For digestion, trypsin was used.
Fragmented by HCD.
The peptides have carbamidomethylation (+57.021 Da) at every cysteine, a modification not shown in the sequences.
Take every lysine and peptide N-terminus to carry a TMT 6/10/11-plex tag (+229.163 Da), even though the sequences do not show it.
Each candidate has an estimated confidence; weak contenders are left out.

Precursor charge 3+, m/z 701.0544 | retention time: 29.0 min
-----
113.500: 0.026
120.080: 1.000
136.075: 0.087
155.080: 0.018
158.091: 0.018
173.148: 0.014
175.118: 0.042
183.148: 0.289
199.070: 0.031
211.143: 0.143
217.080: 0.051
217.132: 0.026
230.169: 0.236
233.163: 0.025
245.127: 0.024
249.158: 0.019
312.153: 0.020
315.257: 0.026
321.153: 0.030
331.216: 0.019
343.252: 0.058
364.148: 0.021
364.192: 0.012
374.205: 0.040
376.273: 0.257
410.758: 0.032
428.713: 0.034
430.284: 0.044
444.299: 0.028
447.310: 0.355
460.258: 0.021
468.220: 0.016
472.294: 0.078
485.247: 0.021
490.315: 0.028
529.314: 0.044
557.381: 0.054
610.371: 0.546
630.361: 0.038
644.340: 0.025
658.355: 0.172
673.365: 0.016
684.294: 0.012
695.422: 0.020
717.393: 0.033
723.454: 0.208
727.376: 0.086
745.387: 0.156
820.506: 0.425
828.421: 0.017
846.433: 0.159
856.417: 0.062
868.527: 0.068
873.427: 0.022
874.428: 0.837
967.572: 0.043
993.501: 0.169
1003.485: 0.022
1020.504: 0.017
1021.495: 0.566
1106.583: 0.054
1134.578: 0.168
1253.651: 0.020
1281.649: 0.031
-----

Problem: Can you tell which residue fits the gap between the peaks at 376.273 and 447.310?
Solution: They sit 71.037 apart, and that matches alanine (A) (residue mass 71.037).

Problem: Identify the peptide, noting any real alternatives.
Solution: LEGESEFLFPLYAK (prob. 0.99)

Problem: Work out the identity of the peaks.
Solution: imm. F 120.08, imm. Y 136.08, internal-PL-28 183.15, internal-ES-18 199.07, internal-PL 211.14, internal-ES 217.08, internal-FP-28 217.13, whole tag 230.17, internal-FP 245.13, a1 315.26, b1 343.25, internal-SEF 364.15, internal-PLY 374.21, y1 376.27, y5^2+ 410.76, y2-17 430.28, a2 444.30, y2 447.31, b2 472.29, b3 529.31, y3 610.37, a4 630.36, b4 658.36, a5 717.39, y4 723.45, b5-18 727.38, b5 745.39, y5 820.51, a6 846.43, b6-18 856.42, b6 874.43, y6 967.57, a7 993.50, b7-18 1003.49, b7 1021.50, a8 1106.58, b8 1134.58, a9 1253.65, b9 1281.65

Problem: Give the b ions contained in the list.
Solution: b1, b2, b3, b4, b5, b6, b7, b8 and b9.

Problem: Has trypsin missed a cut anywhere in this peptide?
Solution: None were missed.

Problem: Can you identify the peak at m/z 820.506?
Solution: m/z 820.506 represents y5, namely the last 5 residues (PLYAK), charge 1+.